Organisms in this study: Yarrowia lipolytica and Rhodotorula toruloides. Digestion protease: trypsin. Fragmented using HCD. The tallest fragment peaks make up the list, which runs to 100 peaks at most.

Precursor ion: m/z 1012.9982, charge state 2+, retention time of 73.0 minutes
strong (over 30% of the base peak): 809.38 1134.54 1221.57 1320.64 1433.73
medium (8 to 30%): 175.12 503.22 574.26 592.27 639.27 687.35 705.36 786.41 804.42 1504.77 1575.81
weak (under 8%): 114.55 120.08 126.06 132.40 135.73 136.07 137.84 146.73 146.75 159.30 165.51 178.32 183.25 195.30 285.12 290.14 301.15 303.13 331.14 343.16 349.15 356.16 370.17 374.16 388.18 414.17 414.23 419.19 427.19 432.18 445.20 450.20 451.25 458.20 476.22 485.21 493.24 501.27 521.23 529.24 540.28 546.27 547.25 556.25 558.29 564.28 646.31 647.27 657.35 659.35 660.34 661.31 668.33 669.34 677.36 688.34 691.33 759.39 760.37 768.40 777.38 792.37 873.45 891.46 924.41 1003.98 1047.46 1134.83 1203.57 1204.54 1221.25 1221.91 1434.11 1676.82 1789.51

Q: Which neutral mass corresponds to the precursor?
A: By the relation M = (m/z − 1.00728) × 2, M is 2023.982 Da.

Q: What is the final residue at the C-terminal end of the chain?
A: Arginine, symbol R.

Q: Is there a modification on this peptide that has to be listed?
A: The answer is no.

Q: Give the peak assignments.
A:
ion	m/z
y1	175.12
y2	290.14
y3	419.19
y5	639.27
y7	809.38
y8	924.41
y10	1134.54
y11	1221.57
y12	1320.64
y13	1433.73
y14	1504.77
y15	1575.81
b4	349.15
b5	450.20
b6	521.23
b7	592.27
b8	705.36
b9	804.42
b10	891.46
y11-H2O	1203.57
y11-NH3	1204.54
b4-H2O	331.14
b5-H2O	432.18
b6-H2O	503.22
b7-H2O	574.26
b8-H2O	687.35
b9-H2O	786.41
b10-H2O	873.45
a6	493.24
a7	564.28
a8	677.36
internal GTAA	301.15
internal GSGT	303.13
internal DGIG	343.16
immonium F	120.08
immonium Y	136.07

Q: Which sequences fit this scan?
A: FGSGTAAIVSPIDGIGYEDR
Estimated probability: 99%